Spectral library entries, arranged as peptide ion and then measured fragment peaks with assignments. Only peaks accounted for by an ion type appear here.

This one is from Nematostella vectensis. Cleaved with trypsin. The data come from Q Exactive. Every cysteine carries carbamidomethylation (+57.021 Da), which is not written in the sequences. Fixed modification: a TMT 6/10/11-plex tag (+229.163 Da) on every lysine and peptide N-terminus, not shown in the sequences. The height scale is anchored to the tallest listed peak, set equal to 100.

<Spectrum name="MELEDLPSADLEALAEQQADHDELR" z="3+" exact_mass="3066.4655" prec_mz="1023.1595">
<MZ>101.071 102.055 110.071 157.096 157.133 167.081 173.091 175.118 185.091 185.127 201.086 201.122 229.117 230.169 238.117 243.133 256.128 288.201 314.169 358.159 361.209 371.154 417.243 429.196 484.239 490.251 532.270 603.334 613.279 669.328 732.376 784.354 847.402 855.391 932.490 942.476 960.486 965.438 983.449 1057.539 1093.495 1094.483 1111.507 1126.558 1144.569 1197.598 1215.609 1222.538 1240.548 1311.585 1330.632 1424.669 1443.718 1495.705 1572.759 1624.747 1643.792</MZ>
<intensity>2 3 3 3 3 7 2 12 7 5 5 5 5 6 8 7 3 15 5 4 4 67 15 3 7 8 6 7 10 36 9 8 66 12 4 3 100 3 9 3 3 10 8 4 5 5 5 4 15 26 22 9 4 9 4 4 4</intensity>
<label>"immonium Q" "immonium E" "immonium H" "PS-CO internal" "AL-CO internal" "PS-H2O internal" "EA-CO internal" "y1" "PS internal" "AL internal" "EA internal" "DL-CO internal" "DL internal" "tag ion" "PSA-H2O internal" "EL internal" "PSA internal" "y2" "LEA internal" "LED internal" "b1" "PSAD internal" "y3" "ADLE internal" "PSADL internal" "b2" "y4" "b3" "PSADLE internal" "y5" "b4" "y6" "b5" "y7" "a6" "b6-H2O" "b6" "y8-H2O" "y8" "b7" "y9-H2O" "y9-NH3" "y9" "b8-H2O" "b8" "b9-H2O" "b9" "y10-H2O" "y10" "y11" "b10" "y12" "b11" "y13" "b12" "y14" "b13"</label>
</Spectrum>
How sure: near certain

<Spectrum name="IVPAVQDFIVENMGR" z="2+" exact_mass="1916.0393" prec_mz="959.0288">
<MZ>112.087 120.081 141.102 158.092 169.097 175.119 215.113 230.170 232.139 244.092 268.165 315.258 343.161 343.253 346.152 363.181 396.223 414.327 442.322 460.196 477.223 511.250 606.264 610.410 658.317 705.333 709.479 818.412 952.564 965.484 1080.509 1099.632 1191.547 1208.571 1378.675 1458.706 1475.727 1574.796</MZ>
<intensity>3 8 3 3 8 11 3 80 2 5 5 42 5 100 2 3 4 13 62 5 13 5 3 10 3 4 6 2 9 19 5 4 2 5 2 3 25 4</intensity>
<label>"immonium R-NH3" "immonium F" "PA-CO internal" "y1-NH3" "PA internal" "y1" "y2-NH3" "tag ion" "y2" "QD internal" "VPA internal" "a1" "VQD internal" "b1" "y3-NH3" "y3" "PAVQ internal" "a2" "b2" "y4-NH3" "y4" "PAVQD internal" "y5" "b4" "PAVQDF internal" "y6" "b5" "y7" "b7" "y8" "y9" "b8" "y10-NH3" "y10" "y12" "y13-NH3" "y13" "y14"</label>
</Spectrum>
How sure: near certain

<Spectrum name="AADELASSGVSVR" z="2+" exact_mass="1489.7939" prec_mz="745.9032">
<MZ>102.055 112.087 158.091 175.118 187.107 230.169 257.159 273.211 274.186 301.206 344.191 344.248 361.218 372.242 487.269 517.307 588.317 604.339 616.311 691.370 701.399 729.394 762.406 800.430 869.457 875.489 887.460 956.485 974.496 986.521 1004.531 1013.506 1031.515 1102.586 1119.557 1130.581 1190.594 1199.606 1217.615 1298.673</MZ>
<intensity>5 7 19 93 16 100 11 32 9 50 16 9 8 22 88 7 8 8 43 15 6 39 25 36 5 32 15 6 8 10 77 12 32 5 28 18 40 12 12 5</intensity>
<label>"immonium E" "immonium R-NH3" "y1-NH3" "y1" "VS internal" "tag ion" "y2-NH3" "a1" "y2" "b1" "y3-NH3" "a2" "y3" "b2" "b3" "y5" "a4" "y6" "b4" "y7" "a5" "b5" "y8" "b6" "b7-H2O" "y9" "b7" "b8-H2O" "b8" "y10-H2O" "y10" "b9-H2O" "b9" "a10" "y11" "b10" "y12" "b11-H2O" "b11" "b12-H2O"</label>
</Spectrum>
How sure: near certain

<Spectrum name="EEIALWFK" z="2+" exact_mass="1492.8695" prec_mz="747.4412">
<MZ>102.055 120.081 159.091 230.169 314.170 331.216 359.211 371.207 376.274 460.258 488.253 523.342 573.342 601.336 644.379 672.374 692.395 709.420 738.434 757.462 785.457 822.504 893.540 943.540 971.536 1006.624 1090.608 1118.604 1135.668</MZ>
<intensity>3 16 19 100 2 21 38 2 58 18 82 61 16 49 7 86 2 60 10 8 84 34 42 10 32 21 3 14 15</intensity>
<label>"immonium E" "immonium F" "immonium W" "tag ion" "EIA internal" "a1" "b1" "ALW internal" "y1" "a2" "b2" "y2" "a3" "b3" "a4" "b4" "y3-NH3" "y3" "prec-H2O^2" "a5" "b5" "y4" "y5" "a6" "b6" "y6" "a7" "b7" "y7"</label>
</Spectrum>
How sure: near certain

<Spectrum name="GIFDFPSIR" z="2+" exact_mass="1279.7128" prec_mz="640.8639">
<MZ>112.087 120.081 158.092 167.081 173.128 175.118 185.092 201.123 217.133 230.170 245.128 259.196 263.102 271.176 280.165 287.191 298.175 314.149 332.159 358.207 372.280 375.234 400.275 455.260 472.287 519.348 547.343 601.344 631.857 644.358 662.369 734.380 781.442 809.437 881.449 906.489 965.526 975.511 993.521</MZ>
<intensity>4 21 8 4 2 49 5 2 2 23 2 3 2 7 3 15 2 1 3 2 13 2 16 14 11 3 9 5 3 5 100 4 6 27 6 2 3 7 10</intensity>
<label>"immonium R-NH3" "immonium F" "y1-NH3" "PS-H2O internal" "SI-CO internal" "y1" "PS internal" "SI internal" "FP-CO internal" "tag ion" "FP internal" "a1" "FD internal" "y2-NH3" "PSI-H2O internal" "b1" "PSI internal" "FPS-H2O internal" "FPS internal" "y3-NH3" "a2" "y3" "b2" "y4-NH3" "y4" "a3" "b3" "y5-H2O" "prec-H2O^2" "b4-H2O" "b4" "y6" "a5" "b5" "y7" "b6" "a7" "b7-H2O" "b7"</label>
</Spectrum>
How sure: near certain

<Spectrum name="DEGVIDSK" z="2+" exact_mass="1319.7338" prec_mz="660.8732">
<MZ>230.170 345.196 376.275 445.295 446.243 463.307 474.238 531.260 578.333 602.333 630.327 691.419 743.412 847.504 858.437 945.472 976.548</MZ>
<intensity>100 30 18 2 12 73 17 19 14 15 23 12 10 8 26 2 5</intensity>
<label>"tag ion" "b1" "y1" "y2-H2O" "a2" "y2" "b2" "b3" "y3" "a4" "b4" "y4" "b5" "y6" "b6" "b7" "y7"</label>
</Spectrum>
How sure: near certain